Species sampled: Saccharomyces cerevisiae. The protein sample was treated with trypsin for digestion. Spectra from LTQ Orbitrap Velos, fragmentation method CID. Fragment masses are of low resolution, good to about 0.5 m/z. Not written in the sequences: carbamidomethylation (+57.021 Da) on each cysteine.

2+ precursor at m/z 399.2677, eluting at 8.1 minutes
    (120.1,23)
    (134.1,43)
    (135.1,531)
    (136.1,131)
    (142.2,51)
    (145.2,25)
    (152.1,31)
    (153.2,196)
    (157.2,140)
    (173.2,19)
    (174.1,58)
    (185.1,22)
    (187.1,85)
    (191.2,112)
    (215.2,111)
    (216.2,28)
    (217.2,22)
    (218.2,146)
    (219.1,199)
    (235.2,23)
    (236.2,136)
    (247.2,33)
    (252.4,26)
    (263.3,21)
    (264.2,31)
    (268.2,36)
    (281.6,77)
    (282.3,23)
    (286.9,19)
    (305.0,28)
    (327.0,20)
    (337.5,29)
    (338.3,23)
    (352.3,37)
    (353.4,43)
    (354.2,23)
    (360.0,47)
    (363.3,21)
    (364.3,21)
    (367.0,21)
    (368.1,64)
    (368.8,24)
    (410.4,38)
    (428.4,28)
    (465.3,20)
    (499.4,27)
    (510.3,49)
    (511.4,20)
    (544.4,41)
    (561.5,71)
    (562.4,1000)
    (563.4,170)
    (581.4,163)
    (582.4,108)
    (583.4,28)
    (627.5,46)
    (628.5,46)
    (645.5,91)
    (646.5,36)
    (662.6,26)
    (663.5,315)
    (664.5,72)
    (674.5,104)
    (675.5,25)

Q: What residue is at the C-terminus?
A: Lysine, symbol K.

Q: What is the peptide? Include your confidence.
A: {"K[Label:13C(6)]TPLAQK[Label:13C(6)]": "high"}

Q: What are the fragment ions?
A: 135.1 -> y1-H2O, 153.2 -> y1, 218.2 -> b2-H2O, 219.1 -> b2-NH3, 236.2 -> b2, 264.2 -> y2-NH3, 352.3 -> y3, 428.4 -> b4-H2O, 465.3 -> y4, 499.4 -> b5-H2O, 562.4 -> y5, 563.4 -> y5 13C, 627.5 -> b6-H2O, 628.5 -> b6-NH3, 645.5 -> b6, 663.5 -> y6, 664.5 -> y6 13C